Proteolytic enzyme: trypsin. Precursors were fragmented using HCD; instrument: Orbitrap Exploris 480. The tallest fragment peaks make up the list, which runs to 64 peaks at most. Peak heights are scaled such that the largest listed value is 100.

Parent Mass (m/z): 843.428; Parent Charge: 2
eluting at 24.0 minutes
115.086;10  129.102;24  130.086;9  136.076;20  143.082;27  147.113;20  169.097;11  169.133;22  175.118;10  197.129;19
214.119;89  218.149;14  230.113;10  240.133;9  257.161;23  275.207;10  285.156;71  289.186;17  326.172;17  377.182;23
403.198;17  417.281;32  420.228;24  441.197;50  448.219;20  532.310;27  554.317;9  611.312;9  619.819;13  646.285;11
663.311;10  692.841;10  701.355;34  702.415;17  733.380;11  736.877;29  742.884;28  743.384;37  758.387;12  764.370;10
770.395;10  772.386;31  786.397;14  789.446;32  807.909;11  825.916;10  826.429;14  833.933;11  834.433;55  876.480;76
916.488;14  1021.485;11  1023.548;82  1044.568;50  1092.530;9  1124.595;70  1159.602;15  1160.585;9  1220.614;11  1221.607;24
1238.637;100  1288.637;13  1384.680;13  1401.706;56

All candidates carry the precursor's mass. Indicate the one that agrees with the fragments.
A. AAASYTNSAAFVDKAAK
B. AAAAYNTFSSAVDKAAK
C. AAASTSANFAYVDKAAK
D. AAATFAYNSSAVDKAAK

B
Count the b and y ions that match: 10 for A, 22 for B, 10 for C and 13 for D.

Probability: 0.99
Ion assignments: 115.086: a2, 129.102: y1-H2O, 130.086: y1-NH3, 136.076: imm Y, 143.082: b2, 147.113: y1, 214.119: b3, 218.149: y2, 257.161: a4, 285.156: b4, 289.186: y3, 377.182: internal-AAAY, 417.281: y4, 448.219: b5, 532.310: y5, 611.312: y12-NH3(2+), 619.819: y12(2+), 646.285: b7-NH3, 663.311: b7, 692.841: y13-NH3(2+), 701.355: y13(2+), 702.415: y7, 736.877: y14(2+), 772.386: y15(2+), 789.446: y8, 807.909: y16(2+), 876.480: y9, 1023.548: y10, 1124.595: y11, 1221.607: y12-NH3, 1238.637: y12, 1384.680: y13-NH3, 1401.706: y13